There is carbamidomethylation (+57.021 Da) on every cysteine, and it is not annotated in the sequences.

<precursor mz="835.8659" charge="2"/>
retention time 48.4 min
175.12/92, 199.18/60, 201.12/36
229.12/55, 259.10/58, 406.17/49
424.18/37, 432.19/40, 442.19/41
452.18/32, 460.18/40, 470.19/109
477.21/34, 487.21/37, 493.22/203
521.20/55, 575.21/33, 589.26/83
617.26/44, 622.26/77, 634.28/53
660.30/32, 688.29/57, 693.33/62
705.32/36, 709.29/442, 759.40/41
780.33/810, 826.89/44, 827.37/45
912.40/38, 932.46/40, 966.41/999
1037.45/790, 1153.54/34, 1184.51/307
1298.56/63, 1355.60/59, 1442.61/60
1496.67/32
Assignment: LDSGNFAWASEGCTR (prob. 99%)
Modifications: only the fixed ones
Monoisotopic mass: 1669.7155 Da
Precursor mass error: +1.1 ppm
Explained intensity: 83%
Protein match: 40S ribosomal protein S8 (SMACR_06264, A0A8S8ZEW7)
Location: 60-74
Observed mass: 1669.717 Da
Order not fixed by the main ion series: L1-D2, S3-G4, G12-T14
Labelled peaks:
175.12,y1
201.12,a2
229.12,b2
259.10,internal-SGN
406.17,internal-SGNF
470.19,b5-17
487.21,b5
493.22,y4
617.26,b6-17
622.26,y5
634.28,b6
688.29,b7-17
705.32,b7
709.29,y6
780.33,y7
966.41,y8
1037.45,y9
1184.51,y10
1298.56,y11
1442.61,y13

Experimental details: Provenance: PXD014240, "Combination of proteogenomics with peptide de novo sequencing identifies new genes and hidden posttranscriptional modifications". Sample origin: Sordaria macrospora. The sample: strain: R19027 (wild type); genotype: wild type; genome: PRJNA391581; material: mycelium; time: 7 days; medium: BMM liquid medium; method: trypsin digestion, pH 8. Enzyme used for proteolysis: trypsin.